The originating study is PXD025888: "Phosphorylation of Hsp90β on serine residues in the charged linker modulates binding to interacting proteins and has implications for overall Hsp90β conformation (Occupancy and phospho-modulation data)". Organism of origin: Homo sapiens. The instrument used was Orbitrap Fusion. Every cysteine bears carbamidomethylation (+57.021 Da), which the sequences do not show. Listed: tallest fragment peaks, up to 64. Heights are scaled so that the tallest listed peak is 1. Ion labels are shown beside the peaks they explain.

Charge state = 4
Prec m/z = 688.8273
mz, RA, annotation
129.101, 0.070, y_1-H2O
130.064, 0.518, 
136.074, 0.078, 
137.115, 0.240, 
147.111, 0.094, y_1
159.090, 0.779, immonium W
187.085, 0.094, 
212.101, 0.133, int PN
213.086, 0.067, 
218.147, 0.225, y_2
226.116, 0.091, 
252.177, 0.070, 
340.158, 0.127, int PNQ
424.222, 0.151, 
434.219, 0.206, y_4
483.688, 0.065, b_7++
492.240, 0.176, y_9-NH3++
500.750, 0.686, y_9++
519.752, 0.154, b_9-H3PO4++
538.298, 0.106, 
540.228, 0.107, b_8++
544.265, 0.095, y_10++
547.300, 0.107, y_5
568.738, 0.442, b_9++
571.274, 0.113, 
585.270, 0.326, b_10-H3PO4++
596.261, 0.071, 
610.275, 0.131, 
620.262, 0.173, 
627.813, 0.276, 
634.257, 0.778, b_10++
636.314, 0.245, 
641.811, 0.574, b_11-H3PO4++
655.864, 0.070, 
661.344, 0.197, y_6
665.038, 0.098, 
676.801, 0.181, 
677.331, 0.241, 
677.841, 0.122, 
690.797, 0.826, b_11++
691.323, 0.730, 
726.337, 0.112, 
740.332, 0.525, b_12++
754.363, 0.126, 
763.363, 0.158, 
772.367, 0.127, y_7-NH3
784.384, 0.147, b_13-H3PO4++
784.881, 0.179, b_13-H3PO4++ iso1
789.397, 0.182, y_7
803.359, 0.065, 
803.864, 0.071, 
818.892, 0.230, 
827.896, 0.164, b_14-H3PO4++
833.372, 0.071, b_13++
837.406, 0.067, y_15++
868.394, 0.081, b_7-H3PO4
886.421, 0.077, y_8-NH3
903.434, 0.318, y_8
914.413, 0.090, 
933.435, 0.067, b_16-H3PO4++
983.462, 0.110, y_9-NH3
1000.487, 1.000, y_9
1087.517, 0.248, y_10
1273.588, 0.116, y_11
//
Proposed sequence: RS[+79.9663]QERDNLGMLVWSPNQNLSEAK
Probability: 99%
Formula: C112H183N36O41PS
Theoretical neutral mass: 2751.2800 Da
Bonds covered: 15 of 22
Protein's organism: Homo sapiens
Neutral mass: 2751.280 Da
Stretches of unproven order: R1-N7, S20-E21